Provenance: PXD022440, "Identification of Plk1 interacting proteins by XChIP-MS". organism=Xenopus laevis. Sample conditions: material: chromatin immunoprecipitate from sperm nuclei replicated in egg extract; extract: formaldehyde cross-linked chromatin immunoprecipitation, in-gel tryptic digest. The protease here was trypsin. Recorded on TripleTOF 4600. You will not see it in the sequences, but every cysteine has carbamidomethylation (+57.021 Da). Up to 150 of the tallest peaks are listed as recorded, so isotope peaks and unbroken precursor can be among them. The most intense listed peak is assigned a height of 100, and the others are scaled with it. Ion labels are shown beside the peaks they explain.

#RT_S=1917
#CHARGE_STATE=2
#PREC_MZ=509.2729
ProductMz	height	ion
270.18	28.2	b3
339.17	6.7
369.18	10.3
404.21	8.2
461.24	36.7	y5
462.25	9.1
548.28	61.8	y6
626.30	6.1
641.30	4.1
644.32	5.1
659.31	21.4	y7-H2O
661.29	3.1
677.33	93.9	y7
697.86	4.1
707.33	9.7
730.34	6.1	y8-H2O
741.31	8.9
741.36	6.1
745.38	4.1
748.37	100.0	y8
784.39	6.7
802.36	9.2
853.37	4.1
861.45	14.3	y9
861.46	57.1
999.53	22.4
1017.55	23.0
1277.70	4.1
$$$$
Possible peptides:
1) GVLAESGTGAR (very high, 99%)
PTMs: none
Formula: C41H72N14O16
Calculated monoisotopic mass: 1016.5251 Da
Share of listed intensity explained: 63%
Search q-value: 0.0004
Stretches of unproven order: G1-V2, G7-R11